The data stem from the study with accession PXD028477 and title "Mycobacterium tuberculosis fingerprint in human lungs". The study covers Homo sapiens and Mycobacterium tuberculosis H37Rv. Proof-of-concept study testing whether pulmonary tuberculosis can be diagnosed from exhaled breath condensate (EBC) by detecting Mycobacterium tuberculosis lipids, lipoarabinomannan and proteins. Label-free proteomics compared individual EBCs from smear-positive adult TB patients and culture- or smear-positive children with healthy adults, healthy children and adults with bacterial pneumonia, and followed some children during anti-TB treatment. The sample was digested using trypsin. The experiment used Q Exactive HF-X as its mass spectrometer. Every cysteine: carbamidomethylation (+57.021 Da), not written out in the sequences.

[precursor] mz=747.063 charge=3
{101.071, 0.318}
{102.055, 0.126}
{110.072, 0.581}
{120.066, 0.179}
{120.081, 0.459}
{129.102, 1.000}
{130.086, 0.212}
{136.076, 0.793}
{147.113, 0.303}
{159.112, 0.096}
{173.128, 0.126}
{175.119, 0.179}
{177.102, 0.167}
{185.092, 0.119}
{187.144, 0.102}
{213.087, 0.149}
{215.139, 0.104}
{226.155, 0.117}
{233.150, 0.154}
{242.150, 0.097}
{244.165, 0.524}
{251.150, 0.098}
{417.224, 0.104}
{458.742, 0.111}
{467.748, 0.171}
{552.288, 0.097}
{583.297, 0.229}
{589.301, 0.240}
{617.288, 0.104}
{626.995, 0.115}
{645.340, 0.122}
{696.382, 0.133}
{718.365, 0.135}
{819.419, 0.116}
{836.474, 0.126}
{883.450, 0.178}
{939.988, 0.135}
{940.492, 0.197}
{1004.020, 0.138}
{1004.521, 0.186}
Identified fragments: 120.066 [y1 +T], 233.150 [y2 +L], 583.297 [b5], 696.382 [b6 +L], 417.224 [b7^2 +H], 467.748 [b8^2 +T], 645.340 [b11^2 +LNQ], 819.419 [b14^2 +PNH], 883.450 [b15^2 +Q], 939.988 [b16^2 +L], 1004.020 [b17^2 +Q], 102.055 [y1-H2O], 215.139 [y2-H2O], 458.742 [b8-H2O^2], 177.102 [a2], 718.365 [internal PNHQLQ], 101.071 [imm(Q)], 110.072 [imm(H)], 120.081 [imm(F)], 940.492 [b16^2 isotope], 1004.521 [b17^2 isotope]
Proposed sequence: GFQHLLHTLNQPNHQLQLT
ID confidence: very strong
Chemical formula: C100H155N31O28; From protein: Alpha-1-antiproteinase (SERPINA1, P34955); Taxon: Bos taurus; Measured neutral mass: 2238.167 Da; Specificity: one end was not made by the enzyme; Order not fixed by the main ion series: G1-L5, L9-Q11, P12-H14